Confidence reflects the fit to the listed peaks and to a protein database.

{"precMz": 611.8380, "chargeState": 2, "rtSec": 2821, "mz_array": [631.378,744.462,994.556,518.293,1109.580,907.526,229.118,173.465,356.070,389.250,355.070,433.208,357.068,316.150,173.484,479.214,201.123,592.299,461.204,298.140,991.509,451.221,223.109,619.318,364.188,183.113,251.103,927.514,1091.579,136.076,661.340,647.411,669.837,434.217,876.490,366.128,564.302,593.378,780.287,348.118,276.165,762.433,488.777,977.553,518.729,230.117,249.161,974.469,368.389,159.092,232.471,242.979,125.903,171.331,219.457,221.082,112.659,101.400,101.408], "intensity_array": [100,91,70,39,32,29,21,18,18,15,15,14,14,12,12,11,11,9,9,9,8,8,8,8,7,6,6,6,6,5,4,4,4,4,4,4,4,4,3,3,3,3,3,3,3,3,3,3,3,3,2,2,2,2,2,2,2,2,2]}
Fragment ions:
* 136.076 = imm(Y)
* 201.123 = a2
* 223.109 = int(SY-CO)
* 229.118 = b2
* 251.103 = int(SY)
* 276.165 = y2
* 298.140 = b3-H2O
* 316.150 = b3
* 348.118 = int(DSY-H2O)
* 364.188 = int(SYL)
* 366.128 = int(DSY)
* 389.250 = y3
* 451.221 = a4
* 461.204 = b4-H2O
* 479.214 = b4
* 488.777 = y8-H2O²⁺
* 518.293 = y4
* 564.302 = a5
* 592.299 = b5
* 631.378 = y5
* 744.462 = y6
* 907.526 = y7
* 994.556 = y8
* 1091.579 = y9-H2O
* 1109.580 = y9
Assignment: LDSYLIEITR (prob. 99%)
Mods: none | Theoretical neutral mass: 1221.6605 Da | Error: +0.8 ppm | Bonds covered: 8 of 9 | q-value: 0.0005 | Protein match: 6-phosphogluconate dehydrogenase, decarboxylating (gnd1, B6K583) | Protein positions: 231-240

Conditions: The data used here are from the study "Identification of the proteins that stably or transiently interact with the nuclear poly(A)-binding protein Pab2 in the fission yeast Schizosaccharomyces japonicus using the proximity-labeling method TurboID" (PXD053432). This sample is of Schizosaccharomyces japonicus origin. Digestion of the proteins employed trypsin. MS instrument: Orbitrap Fusion | fragmentation: HCD.